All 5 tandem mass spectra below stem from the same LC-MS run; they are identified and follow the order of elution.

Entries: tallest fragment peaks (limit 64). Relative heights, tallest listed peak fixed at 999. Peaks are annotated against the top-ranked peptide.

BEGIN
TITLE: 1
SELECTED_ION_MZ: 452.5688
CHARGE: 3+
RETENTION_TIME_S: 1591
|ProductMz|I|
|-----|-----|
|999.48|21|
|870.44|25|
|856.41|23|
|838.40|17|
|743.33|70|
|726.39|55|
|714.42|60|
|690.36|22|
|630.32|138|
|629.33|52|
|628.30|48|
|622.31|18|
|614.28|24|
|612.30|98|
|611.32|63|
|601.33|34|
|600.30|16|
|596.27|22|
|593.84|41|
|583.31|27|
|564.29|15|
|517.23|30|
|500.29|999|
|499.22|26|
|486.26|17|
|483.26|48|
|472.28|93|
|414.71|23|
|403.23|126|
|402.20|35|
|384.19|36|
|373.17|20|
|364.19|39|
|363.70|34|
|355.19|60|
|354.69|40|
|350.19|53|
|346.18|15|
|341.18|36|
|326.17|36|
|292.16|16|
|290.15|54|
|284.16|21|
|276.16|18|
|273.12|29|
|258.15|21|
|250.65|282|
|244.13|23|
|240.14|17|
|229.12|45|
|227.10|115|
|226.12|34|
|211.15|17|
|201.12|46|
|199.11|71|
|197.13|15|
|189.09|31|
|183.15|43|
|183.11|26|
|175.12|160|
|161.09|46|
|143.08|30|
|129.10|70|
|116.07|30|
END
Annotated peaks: y1 at 175.12, y2 at 290.15, y3 at 403.23, y4 at 500.29, y4(2+) at 250.65, y5 at 629.33, y6 at 726.39, y6(2+) at 363.70, y8 at 870.44, y9 at 999.48, y10(2+) at 564.29, b2 at 229.12, b4 at 486.26, b6 at 630.32, b7(2+) at 364.19, b8 at 856.41, y2-NH3 at 273.12, y4-NH3 at 483.26, y5-H2O at 611.32, y6-H2O(2+) at 354.69, b6-H2O at 612.30, b7-H2O(2+) at 355.19, b8-H2O at 838.40, a2 at 201.12, PL-CO internal at 183.15, PE-CO internal at 199.11, PL internal at 211.15, PE internal at 227.10, KE-H2O internal at 240.14, DK internal at 244.13, KE internal at 258.15, PLD internal at 326.17, DKE internal at 373.17, KEGS internal at 402.20
Candidate: LDKEGSPEPLDR, probability 99%
Modified residues: none | Precursor error: +8.6 ppm

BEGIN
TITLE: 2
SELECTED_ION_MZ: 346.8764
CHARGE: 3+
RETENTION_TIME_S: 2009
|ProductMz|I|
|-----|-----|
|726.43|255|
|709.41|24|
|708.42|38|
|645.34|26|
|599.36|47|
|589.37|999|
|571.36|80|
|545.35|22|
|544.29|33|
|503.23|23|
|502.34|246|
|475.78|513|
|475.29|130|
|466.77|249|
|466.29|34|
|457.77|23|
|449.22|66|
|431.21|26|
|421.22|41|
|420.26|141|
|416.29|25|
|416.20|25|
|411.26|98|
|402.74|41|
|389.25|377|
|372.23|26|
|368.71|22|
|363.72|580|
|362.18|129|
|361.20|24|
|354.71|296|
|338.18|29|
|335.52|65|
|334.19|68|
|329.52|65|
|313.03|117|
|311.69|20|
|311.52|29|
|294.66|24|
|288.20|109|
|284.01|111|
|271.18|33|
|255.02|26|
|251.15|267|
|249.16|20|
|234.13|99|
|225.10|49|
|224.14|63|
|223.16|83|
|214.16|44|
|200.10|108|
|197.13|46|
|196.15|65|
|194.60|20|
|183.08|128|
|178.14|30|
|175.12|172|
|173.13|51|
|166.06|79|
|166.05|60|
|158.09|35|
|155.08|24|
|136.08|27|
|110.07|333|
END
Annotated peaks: y1 at 175.12, y2 at 288.20, y3 at 389.25, y4 at 502.34, y5 at 589.37, y6 at 726.43, y6(2+) at 363.72, y7(2+) at 420.26, b2 at 200.10, y1-NH3 at 158.09, y2-NH3 at 271.18, y3-NH3 at 372.23, y5-H2O at 571.36, y6-H2O at 708.42, y6-NH3 at 709.41, y6-H2O(2+) at 354.71, y7-H2O(2+) at 411.26, y8-H2O(2+) at 475.29, y8-NH3(2+) at 475.78, b2-NH3 at 183.08, LH-CO internal at 223.16, HS internal at 225.10, LH internal at 251.15, LHS internal at 338.18, Imm-H at 110.07
Candidate: AQLHSLTLR, probability 99%
Modified residues: none | Precursor error: +8.8 ppm

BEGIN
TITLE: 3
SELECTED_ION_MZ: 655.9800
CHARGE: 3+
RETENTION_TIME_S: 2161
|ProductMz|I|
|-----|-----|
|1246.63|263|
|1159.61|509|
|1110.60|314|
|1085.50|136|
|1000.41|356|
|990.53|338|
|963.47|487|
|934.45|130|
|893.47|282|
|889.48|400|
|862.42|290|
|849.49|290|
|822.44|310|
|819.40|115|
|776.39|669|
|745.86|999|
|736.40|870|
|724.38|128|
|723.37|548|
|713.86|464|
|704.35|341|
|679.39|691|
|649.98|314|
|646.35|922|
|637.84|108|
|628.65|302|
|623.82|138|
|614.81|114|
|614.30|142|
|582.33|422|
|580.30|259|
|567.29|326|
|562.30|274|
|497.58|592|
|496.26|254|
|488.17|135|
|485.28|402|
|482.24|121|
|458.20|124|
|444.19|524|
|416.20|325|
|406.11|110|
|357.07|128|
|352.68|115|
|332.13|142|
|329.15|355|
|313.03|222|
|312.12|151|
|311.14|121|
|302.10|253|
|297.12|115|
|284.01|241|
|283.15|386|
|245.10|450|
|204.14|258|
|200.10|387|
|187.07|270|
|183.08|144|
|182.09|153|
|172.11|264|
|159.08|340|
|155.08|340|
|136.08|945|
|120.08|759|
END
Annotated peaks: y4 at 496.26, y5 at 567.29, y6 at 704.35, y6(2+) at 352.68, y8 at 862.42, y9 at 963.47, y9(2+) at 482.24, y11(2+) at 580.30, y12 at 1246.63, y12(2+) at 623.82, y14(2+) at 745.86, y15(2+) at 819.40, b2 at 200.10, b3 at 329.15, y12-H2O(2+) at 614.81, y14-CH4SO(2+) at 713.86, b2-H2O at 182.09, b2-NH3 at 183.08, b3-H2O at 311.14, b3-NH3 at 312.12, b4-H2O at 458.20, a2 at 172.11, precursor-H2O(3+) at 649.98, PM(ox)S internal at 332.13, Imm-F at 120.08, Imm-Y at 136.08
Candidate: QAEFPM(ox)SPVTSAHAGTYR, probability 99%
Modified residues: oxidation on M6 | Precursor error: +6.7 ppm

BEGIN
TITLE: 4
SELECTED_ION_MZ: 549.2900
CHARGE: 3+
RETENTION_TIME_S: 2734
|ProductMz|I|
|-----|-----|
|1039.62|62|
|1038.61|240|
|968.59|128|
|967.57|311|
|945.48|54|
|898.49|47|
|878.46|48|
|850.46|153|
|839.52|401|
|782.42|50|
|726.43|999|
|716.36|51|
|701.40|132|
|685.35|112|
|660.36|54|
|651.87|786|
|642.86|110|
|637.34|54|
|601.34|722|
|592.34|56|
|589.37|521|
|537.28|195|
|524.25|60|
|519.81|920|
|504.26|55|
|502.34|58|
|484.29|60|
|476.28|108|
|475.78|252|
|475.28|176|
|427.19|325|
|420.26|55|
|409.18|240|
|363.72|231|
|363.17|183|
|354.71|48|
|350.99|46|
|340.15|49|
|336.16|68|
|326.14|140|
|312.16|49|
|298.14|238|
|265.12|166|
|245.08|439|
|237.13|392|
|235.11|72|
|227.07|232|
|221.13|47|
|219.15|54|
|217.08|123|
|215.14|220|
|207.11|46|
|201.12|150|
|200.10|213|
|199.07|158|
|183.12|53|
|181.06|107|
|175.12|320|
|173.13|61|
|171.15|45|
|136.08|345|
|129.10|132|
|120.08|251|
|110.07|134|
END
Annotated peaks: y1 at 175.12, y4 at 502.34, y5 at 589.37, y6 at 726.43, y6(2+) at 363.72, y7 at 839.52, y7(2+) at 420.26, y8(2+) at 484.29, y9 at 1038.61, y9(2+) at 519.81, y10(2+) at 601.34, y11(2+) at 651.87, y12(2+) at 701.40, b2 at 245.08, y6-H2O(2+) at 354.71, y8-H2O(2+) at 475.28, y8-NH3(2+) at 475.78, y10-H2O(2+) at 592.34, y11-H2O(2+) at 642.86, b2-H2O at 227.07, b3-H2O at 326.14, b4-H2O at 427.19, a2 at 217.08, VT-CO internal at 173.13, VT-H2O internal at 183.12, AQ internal at 200.10, VT internal at 201.12, YA-CO internal at 207.11, LT internal at 215.14, YA internal at 235.11, TY-CO internal at 237.13, TY internal at 265.12, TYA internal at 336.16, YAQ internal at 363.17, Imm-H at 110.07, Imm-Y at 136.08
Candidate: Q(deam)DVTYAQLHSLTLR, probability 90%
Modified residues: deamidation on Q1 | Precursor error: +0.6 ppm

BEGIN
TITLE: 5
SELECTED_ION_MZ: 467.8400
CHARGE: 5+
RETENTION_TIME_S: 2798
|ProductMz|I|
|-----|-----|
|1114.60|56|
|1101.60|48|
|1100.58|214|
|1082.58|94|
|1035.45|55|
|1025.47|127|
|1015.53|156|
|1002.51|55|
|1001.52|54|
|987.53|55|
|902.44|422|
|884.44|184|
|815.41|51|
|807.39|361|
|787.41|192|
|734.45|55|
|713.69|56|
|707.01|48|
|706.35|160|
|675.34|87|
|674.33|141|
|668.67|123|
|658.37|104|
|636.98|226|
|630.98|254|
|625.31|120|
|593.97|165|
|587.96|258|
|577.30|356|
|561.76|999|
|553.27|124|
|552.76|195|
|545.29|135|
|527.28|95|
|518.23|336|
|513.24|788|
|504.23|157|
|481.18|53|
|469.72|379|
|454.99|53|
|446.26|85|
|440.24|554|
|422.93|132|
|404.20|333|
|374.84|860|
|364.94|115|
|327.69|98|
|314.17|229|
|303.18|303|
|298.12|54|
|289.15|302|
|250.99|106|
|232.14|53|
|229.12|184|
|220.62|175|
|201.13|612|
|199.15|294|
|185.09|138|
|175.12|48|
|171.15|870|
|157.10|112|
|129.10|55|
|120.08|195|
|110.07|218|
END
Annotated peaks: y1 at 175.12, y2 at 232.14, y3 at 303.18, y4 at 440.24, y4(2+) at 220.62, y5 at 577.30, y5(2+) at 289.15, y6 at 706.35, y7 at 807.39, y7(2+) at 404.20, y8(2+) at 469.72, y9 at 1025.47, y9(2+) at 513.24, y10(2+) at 561.76, y10(3+) at 374.84, y19(2+) at 1082.58, b9 at 1100.58, y9-H2O(2+) at 504.23, y10-H2O(2+) at 552.76, PS-CO internal at 157.10, PS internal at 185.09, SI internal at 201.13, Imm-H at 110.07, Imm-F at 120.08
Candidate: (ac)-EPKNKARFSIPSMTEHHAGR, probability 90%
Modified residues: acetylation on the N-terminus | Precursor error: -0.6 ppm

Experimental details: Sample species: Homo sapiens. MS/MS fragmentation: HCD.